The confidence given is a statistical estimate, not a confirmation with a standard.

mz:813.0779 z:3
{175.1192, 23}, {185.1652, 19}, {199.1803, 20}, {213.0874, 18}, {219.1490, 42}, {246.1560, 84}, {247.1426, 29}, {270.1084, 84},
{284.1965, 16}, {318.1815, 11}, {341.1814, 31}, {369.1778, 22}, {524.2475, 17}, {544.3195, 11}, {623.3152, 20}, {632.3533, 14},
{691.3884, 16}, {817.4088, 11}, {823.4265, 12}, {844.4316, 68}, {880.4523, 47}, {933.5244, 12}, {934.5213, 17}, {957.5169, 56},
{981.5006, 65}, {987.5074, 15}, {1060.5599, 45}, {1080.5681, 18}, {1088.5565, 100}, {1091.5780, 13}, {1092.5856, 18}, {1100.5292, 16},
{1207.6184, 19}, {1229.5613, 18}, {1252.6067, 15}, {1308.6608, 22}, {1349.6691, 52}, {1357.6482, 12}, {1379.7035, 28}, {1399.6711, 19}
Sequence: RVQFTPDLMPGDVTGSLVYDAR
Posterior probability: 99%
Mods: none
Calculated mass: 2436.2107 Da
Precursor mass error: +0.5 ppm
Matched intensity: 66%
Identified fragments: 175.1192: y1; 246.1560: y2; 524.2475: y4; 623.3152: y5; 823.4265: y7; 880.4523: y8; 981.5006: y9; 1080.5681: y10; 1252.6067: y12; 1349.6691: y13; 632.3533: b5; 844.4316: b7; 957.5169: b8; 1088.5565: b9; 1357.6482: b12; 1060.5599: a9; 213.0874: int PD; 270.1084: int PGD; 369.1778: int PGDV
Looks chimeric with: VFATDSAELFAGAGLR, charge 2, m/z 812.92; its peaks: 247.1426: b2; 318.1815: b3; 544.3195: y6; 691.3884: y7; 1091.5780: y11

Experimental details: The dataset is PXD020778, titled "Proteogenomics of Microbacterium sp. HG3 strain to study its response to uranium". Sample origin: Microbacterium sp. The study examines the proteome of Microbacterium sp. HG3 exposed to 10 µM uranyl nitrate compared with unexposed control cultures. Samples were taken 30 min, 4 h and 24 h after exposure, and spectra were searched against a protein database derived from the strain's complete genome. The sample: strain: HG3. Proteolysis: trypsin. Mass spectrometer used: Q Exactive HF.